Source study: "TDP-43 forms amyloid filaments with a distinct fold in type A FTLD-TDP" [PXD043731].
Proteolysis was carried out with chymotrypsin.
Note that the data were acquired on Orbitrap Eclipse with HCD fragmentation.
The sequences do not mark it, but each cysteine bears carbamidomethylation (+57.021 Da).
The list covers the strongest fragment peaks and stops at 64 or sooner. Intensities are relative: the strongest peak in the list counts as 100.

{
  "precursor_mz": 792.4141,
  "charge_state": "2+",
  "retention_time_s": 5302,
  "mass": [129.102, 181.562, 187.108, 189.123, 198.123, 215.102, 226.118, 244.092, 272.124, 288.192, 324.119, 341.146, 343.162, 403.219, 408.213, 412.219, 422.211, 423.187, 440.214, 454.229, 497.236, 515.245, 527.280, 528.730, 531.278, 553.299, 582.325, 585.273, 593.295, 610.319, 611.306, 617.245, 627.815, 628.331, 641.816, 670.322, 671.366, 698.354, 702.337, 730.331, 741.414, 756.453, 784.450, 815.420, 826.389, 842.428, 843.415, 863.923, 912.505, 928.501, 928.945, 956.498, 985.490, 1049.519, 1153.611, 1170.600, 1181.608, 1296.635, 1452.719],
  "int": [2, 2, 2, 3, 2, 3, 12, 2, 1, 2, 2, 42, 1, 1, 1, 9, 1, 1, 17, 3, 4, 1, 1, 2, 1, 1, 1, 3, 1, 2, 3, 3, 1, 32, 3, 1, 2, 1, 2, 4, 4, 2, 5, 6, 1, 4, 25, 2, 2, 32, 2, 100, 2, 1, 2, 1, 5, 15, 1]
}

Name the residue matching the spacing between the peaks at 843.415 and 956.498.
The residue matching the gap of 113.083 is leucine or isoleucine (L/I), residue mass 113.084.

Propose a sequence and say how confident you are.
GDQCRIIIPQDVGL
Match probability: 99%
Runners-up: n/a

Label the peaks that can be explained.
189.123 [y2]; 288.192 [y3]; 403.219 [y4]; 531.278 [y5]; 628.331 [y6]; 741.414 [y7]; 617.245 [b5]; 730.331 [b6]; 843.415 [b7]; 422.211 [b7++]; 956.498 [b8]; 527.280 [b9++]; 1181.608 [b10]; 1296.635 [b11]; 698.354 [b12++]; 1452.719 [b13]; 610.319 [y6-H2O]; 611.306 [y6-NH3]; 826.389 [b7-NH3]; 702.337 [a6]; 815.420 [a7]; 928.501 [a8]; 1153.611 [a10]; 187.108 [internal DV-CO]; 198.123 [internal PQ-CO]; 215.102 [internal DV]; 226.118 [internal PQ]; 244.092 [internal DQ]; 272.124 [internal DVG]; 341.146 [internal PQD]; 343.162 [internal QDV]; 440.214 [internal PQDV]; 454.229 [internal IPQD]; 497.236 [internal PQDVG]

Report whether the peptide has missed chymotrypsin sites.
Missed cleavages: none.

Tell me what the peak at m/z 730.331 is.
The peak at m/z 730.331 is assigned to b6, which represents the first 6 residues (GDQCRI), charge 1+.

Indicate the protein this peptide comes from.
Heat shock 70 kDa protein 12A (HSPA12A, O43301), residues 499 to 512.